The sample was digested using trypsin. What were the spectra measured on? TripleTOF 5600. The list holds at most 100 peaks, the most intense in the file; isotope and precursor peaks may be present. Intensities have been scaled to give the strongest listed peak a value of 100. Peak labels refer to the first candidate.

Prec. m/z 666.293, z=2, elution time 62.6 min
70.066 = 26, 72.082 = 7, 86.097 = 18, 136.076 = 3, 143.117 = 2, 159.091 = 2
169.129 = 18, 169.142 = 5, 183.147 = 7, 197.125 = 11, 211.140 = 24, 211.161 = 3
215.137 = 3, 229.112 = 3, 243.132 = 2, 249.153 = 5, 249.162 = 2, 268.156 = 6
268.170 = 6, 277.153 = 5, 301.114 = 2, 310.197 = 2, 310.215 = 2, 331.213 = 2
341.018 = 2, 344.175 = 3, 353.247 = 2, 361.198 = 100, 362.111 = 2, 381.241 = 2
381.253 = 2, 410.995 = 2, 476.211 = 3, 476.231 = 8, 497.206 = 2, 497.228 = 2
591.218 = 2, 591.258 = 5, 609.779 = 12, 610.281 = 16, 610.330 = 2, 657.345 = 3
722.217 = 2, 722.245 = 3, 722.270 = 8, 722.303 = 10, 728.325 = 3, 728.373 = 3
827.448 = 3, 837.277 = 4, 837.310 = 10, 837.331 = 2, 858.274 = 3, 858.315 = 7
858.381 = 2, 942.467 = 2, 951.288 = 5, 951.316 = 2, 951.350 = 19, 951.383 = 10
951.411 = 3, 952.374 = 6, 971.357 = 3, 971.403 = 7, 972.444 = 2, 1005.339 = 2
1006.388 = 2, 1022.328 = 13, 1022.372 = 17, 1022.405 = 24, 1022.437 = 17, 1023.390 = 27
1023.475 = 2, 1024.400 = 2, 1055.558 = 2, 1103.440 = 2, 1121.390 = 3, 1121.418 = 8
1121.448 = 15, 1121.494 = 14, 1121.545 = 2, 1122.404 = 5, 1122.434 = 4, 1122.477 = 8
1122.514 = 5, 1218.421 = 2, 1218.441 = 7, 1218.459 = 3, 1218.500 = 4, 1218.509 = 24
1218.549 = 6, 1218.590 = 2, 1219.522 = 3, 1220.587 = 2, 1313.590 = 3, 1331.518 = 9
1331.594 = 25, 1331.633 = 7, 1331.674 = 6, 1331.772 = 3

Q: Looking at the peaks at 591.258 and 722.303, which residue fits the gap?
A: Gap of 131.045 observed, consistent with residue mass 131.040 for methionine (M).

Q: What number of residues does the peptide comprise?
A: A total of 11 residues.

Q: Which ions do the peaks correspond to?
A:
* 361.198 = y2
* 476.231 = y3
* 591.258 = y4
* 722.303 = y5
* 837.310 = y6
* 951.350 = y7
* 1022.405 = y8
* 1121.448 = y9
* 1218.509 = y10
* 609.779 = y10++
* 211.140 = b2
* 310.215 = b3
* 381.253 = b4
* 610.330 = b6
* 971.403 = b9
* 344.175 = y2-NH3
* 1005.339 = y8-NH3
* 1103.440 = y9-H2O
* 183.147 = a2
* 1331.594 = prec
* 197.125 = internal PV
* 268.170 = internal PVA
* 301.114 = internal AND
* 70.066 = imm P
* 72.082 = imm V
* 86.097 = imm L/I
* 159.091 = imm W
* 610.281 = y10++ M+1
* 1219.522 = y10 M+1

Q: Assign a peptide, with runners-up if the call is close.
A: IPVANDMDDWR, 0.99

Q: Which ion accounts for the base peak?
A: What appears at m/z 361.198 is y2, namely the last 2 residues (WR), charge 1+.

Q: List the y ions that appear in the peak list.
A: y2, y3, y4, y5, y6, y7, y8, y9 and y10.